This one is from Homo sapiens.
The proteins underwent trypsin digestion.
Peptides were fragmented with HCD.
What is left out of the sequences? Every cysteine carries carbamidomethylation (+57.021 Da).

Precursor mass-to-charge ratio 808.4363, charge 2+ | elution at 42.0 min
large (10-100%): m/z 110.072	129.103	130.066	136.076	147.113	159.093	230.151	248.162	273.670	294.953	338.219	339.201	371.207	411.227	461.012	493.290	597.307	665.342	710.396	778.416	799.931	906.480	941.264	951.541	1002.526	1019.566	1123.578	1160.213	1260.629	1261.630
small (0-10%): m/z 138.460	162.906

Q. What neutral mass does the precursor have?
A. In daltons, 1614.858, from (m/z − 1.00728) × 2.

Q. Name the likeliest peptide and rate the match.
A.
- KNLHGDGLAIWYTK, 0.99

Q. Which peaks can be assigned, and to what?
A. immonium H (110.072), y1-H2O (129.103), immonium Y (136.076), y1 (147.113), immonium W (159.093), y2-H2O (230.151), y2 (248.162), b3-H2O (338.219), b3-NH3 (339.201), internal AIW (371.207), y3 (411.227), b4 (493.290), y4 (597.307), b6 (665.342), y5 (710.396), parent-NH3++ (799.931), b9 (906.480), y8 (951.541), b10-NH3 (1002.526), b10 (1019.566), y10 (1123.578), y11 (1260.629), y11 13C (1261.630)

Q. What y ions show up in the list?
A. y1, y2, y3, y4, y5, y8, y10 and y11.

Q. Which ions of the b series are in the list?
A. b4, b6, b9 and b10.

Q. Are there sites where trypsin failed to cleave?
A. Missed sites: 1, after K1.